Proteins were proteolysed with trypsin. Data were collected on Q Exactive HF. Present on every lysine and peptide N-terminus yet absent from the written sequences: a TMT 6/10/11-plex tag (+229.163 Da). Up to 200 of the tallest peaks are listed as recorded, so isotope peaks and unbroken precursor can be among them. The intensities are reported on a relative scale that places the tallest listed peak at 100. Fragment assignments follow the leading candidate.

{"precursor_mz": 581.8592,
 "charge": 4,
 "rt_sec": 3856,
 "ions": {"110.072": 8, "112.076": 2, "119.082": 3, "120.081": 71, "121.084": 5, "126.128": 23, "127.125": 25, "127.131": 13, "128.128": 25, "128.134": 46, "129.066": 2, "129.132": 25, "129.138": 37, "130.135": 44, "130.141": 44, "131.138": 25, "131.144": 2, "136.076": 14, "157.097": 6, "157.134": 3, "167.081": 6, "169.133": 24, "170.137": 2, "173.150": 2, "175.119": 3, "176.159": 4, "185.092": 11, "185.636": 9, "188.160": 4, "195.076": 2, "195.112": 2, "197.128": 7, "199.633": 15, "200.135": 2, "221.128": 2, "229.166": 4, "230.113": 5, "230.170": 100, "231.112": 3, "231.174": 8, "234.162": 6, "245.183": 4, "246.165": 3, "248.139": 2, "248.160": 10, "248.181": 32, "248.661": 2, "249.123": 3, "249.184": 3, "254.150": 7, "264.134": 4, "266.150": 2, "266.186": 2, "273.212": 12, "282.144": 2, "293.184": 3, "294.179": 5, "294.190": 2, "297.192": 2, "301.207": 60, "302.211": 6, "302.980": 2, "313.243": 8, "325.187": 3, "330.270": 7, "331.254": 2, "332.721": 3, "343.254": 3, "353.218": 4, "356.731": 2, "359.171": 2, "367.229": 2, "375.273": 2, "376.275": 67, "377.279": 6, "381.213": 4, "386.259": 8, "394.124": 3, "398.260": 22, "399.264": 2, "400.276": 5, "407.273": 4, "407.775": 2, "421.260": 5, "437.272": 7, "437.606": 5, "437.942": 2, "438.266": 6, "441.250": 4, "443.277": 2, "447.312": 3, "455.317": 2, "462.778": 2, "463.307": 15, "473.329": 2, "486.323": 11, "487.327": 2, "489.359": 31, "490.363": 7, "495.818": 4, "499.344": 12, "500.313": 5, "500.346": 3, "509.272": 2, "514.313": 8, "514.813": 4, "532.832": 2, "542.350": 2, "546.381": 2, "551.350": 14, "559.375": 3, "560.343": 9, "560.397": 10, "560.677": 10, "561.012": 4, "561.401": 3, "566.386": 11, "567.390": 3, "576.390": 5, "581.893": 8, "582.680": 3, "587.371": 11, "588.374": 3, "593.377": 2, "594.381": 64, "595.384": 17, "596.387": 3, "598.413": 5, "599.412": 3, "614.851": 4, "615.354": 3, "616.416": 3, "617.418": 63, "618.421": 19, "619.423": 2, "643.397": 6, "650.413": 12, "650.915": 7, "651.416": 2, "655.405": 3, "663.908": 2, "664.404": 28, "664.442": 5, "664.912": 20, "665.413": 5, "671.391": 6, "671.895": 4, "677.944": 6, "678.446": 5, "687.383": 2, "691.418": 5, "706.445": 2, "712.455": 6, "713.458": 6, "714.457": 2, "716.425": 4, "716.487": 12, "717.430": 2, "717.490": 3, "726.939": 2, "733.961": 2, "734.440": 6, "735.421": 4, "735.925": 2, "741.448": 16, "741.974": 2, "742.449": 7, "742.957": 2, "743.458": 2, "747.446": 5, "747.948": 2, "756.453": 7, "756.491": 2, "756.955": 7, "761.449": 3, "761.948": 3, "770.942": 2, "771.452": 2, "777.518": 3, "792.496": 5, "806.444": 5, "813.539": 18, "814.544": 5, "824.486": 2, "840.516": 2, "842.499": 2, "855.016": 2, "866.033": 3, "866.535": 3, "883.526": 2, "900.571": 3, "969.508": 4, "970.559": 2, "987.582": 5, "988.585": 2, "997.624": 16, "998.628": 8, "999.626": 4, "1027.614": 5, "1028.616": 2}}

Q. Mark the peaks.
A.
m/z 376.275: y1 +K
m/z 489.359: y2 +L
m/z 245.183: y2++
m/z 560.397: y3 +A
m/z 617.418: y4 +G
m/z 716.487: y5 +V
m/z 813.539: y6 +P
m/z 407.273: y6++
m/z 900.571: y7 +S
m/z 997.624: y8 +P
m/z 677.944: y9++ +K
m/z 741.974: y10++ +Q
m/z 792.496: y11++ +T
m/z 866.033: y12++ +F
m/z 301.207: b1 +A
m/z 398.260: b2 +P
m/z 594.381: b4 +PV
m/z 741.448: b5 +F
m/z 842.499: b6 +T
m/z 970.559: b7 +Q
m/z 664.404: b8++ +K
m/z 756.453: b10++ +PS
m/z 824.486: b6-H2O
m/z 655.405: b8-H2O++
m/z 747.446: b10-H2O++
m/z 273.212: a1
m/z 566.386: a4
m/z 713.458: a5
m/z 129.066: internal GA
m/z 157.097: internal VG
m/z 167.081: internal PS-H2O
m/z 169.133: internal PV-CO
m/z 185.092: internal PS
m/z 195.112: internal PP
m/z 197.128: internal PV
m/z 221.128: internal FT-CO
m/z 230.113: internal TQ
m/z 231.112: internal FT-H2O
m/z 249.123: internal FT
m/z 254.150: internal PVG
m/z 264.134: internal PSP-H2O
m/z 282.144: internal PSP
m/z 294.179: internal PPV
m/z 325.187: internal PVGA
m/z 381.213: internal PSPV
m/z 441.250: internal PPVF
m/z 455.317: internal KP
m/z 486.323: internal QK
m/z 509.272: internal PSPVGA
m/z 542.350: internal KPS
m/z 587.371: internal TQK
m/z 734.440: internal FTQK
m/z 120.081: imm F
m/z 230.170: cleaved tag
m/z 126.128: reporter
m/z 127.125: reporter
m/z 127.131: reporter
m/z 128.128: reporter
m/z 128.134: reporter
m/z 129.132: reporter
m/z 129.138: reporter
m/z 130.135: reporter
m/z 130.141: reporter
m/z 131.138: reporter
m/z 131.144: reporter
m/z 121.084: imm F 13C
m/z 170.137: internal PV-CO 13C
m/z 231.174: cleaved tag 13C
m/z 302.211: b1 13C
m/z 377.279: y1 13C
m/z 399.264: b2 13C
m/z 407.775: y6++ 13C
m/z 487.327: internal QK 13C
m/z 490.363: y2 13C
m/z 561.401: y3 13C
m/z 567.390: a4 13C
m/z 588.374: internal TQK 13C
m/z 595.384: b4 13C
m/z 596.387: b4 13C2
m/z 618.421: y4 13C
m/z 619.423: y4 13C2
m/z 664.912: b8++ 13C
m/z 665.413: b8++ 13C2
m/z 678.446: y9++ 13C
m/z 714.457: a5 13C
m/z 717.490: y5 13C
m/z 742.449: b5 13C
m/z 743.458: b5 13C2
m/z 747.948: b10-H2O++ 13C
m/z 756.955: b10++ 13C
m/z 814.544: y6 13C
m/z 866.535: y12++ 13C
m/z 998.628: y8 13C
m/z 999.626: y8 13C2

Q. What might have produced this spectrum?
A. APPVFTQKPSPVGALK
Confidence in the match: near certain
Competing matches: none close
Looks chimeric with: HALIIYDDLSK/3 at m/z 582.68, with b2 438.266, y2 463.307, b3 551.350, y3 576.390, y4 691.418, b5 777.518, y5 806.444, y6 969.508